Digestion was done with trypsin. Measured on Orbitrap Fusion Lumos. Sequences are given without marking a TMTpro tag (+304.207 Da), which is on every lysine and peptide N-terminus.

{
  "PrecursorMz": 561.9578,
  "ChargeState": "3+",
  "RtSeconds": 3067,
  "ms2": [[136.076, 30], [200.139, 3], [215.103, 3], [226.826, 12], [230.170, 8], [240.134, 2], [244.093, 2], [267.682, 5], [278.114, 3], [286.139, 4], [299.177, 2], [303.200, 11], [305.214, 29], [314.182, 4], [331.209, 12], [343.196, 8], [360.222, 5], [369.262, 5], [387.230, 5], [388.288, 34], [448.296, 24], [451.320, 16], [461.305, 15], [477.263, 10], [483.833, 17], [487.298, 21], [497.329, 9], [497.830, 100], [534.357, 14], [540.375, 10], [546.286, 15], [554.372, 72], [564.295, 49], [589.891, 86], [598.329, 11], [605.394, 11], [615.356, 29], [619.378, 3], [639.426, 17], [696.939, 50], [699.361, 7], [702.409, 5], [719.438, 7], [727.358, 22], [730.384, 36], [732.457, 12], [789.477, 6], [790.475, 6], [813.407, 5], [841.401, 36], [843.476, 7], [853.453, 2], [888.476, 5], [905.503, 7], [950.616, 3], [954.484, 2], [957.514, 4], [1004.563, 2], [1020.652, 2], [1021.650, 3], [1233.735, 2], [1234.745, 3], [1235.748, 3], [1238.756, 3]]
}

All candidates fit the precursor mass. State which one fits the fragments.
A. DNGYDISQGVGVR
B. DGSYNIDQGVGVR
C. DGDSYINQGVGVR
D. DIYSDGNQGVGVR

Choice B (DGSYNIDQGVGVR).

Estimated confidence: very high
What each peak is:
331.21: y3
487.30: y5
615.36: y6
730.38: y7
843.48: y8
957.51: y9
477.26: b2
564.30: b3
727.36: b4
841.40: b5
954.48: b6
314.18: y3-NH3
598.33: y6-NH3
546.29: b3-H2O
699.36: a4
813.41: a5
136.08: imm Y
305.21: intact tag